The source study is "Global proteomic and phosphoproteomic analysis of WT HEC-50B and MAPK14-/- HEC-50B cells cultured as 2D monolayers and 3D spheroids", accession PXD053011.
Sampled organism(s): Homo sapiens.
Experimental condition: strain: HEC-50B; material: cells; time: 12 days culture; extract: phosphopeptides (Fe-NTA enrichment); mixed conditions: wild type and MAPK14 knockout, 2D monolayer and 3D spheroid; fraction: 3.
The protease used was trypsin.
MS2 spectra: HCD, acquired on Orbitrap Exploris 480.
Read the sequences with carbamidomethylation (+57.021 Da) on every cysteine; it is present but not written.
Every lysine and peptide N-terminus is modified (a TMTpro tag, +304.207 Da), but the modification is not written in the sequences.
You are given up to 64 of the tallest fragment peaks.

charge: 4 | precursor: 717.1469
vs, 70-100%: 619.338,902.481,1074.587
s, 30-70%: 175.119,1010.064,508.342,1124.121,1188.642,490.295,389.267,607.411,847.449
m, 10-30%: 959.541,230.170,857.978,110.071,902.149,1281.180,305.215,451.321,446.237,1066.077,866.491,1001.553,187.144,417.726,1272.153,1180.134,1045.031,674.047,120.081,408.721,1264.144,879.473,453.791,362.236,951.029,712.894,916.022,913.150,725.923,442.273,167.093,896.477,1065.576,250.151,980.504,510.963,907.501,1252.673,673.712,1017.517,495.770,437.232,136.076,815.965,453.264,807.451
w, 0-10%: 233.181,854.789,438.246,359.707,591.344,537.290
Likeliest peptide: GQEVETSVTYYRLEEVAKR (confidence 0.99)
Chemical formula: C114[13C]14H207N29[15N]4O40 | Mass error: +1.9 ppm | Intensity explained: 58% | Bonds covered: 12 of 18 | Protein: Cytochrome b5 type B (CYB5B, O43169) | Protein positions: 17-35 | Neutral mass: 2864.558 Da | Order not shown by the fragments: Y10-E14, V16-K18
Annotated peaks: 136.08 is immonium Y, 175.12 is y1, 305.22 is cleaved tag, 362.24 is b1, 389.27 is y4(2+), 453.79 is y5(2+), 490.30 is b2, 591.34 is a3, 619.34 is b3, 673.71 is y14(3+), 674.05 is y14(3+)+i, 712.89 is precursor-NH3(4+), 725.92 is y9-NH3(2+), 807.45 is y10-NH3(2+), 815.97 is y10(2+), 847.45 is b5, 857.98 is y11-NH3(2+), 866.49 is y11(2+), 916.02 is y12(2+), 951.03 is y13-NH3(2+), 959.54 is y13(2+), 980.50 is b14(2+), 1001.55 is y14-NH3(2+), 1010.06 is y14(2+), 1017.52 is b7-H2O, 1045.03 is b15(2+), 1065.58 is y15-H2O(2+), 1066.08 is y15-NH3(2+), 1074.59 is y15(2+), 1124.12 is y16(2+), 1180.13 is y17-NH3(2+), 1188.64 is y17(2+), 1252.67 is y18(2+)